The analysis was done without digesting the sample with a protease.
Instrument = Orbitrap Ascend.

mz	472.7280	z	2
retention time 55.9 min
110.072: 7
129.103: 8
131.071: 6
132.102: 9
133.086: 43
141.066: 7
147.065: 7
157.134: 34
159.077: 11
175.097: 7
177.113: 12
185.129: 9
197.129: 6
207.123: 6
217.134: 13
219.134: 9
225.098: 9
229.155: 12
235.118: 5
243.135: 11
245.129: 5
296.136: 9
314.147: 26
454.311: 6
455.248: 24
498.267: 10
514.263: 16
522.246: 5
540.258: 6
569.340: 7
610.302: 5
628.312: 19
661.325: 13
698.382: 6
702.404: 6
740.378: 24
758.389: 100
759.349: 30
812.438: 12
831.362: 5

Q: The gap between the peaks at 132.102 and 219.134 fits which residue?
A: Gap of 87.032 observed, consistent with residue mass 87.032 for serine (S).

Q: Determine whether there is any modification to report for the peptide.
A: Nope.

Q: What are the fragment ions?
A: 132.102 (y1 +L), 219.134 (y2 +S), 514.263 (y5 +ASH), 758.389 (y7 +PF), 740.378 (y7-H2O), 159.077 (a2), 296.136 (ASH internal), 540.258 (PFASH internal), 110.072 (immonium H)

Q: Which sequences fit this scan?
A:
1. GEPFASHSL - almost certain

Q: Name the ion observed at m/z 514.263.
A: That's y5 at m/z 514.263, in other words the last 5 residues (ASHSL), charge 1+.

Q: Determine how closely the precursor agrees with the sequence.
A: Theoretical m/z 472.7272; mass error +1.6 ppm.

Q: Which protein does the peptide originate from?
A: RNA-binding protein 41 (RBM41, Q96IZ5), residues 210 to 218.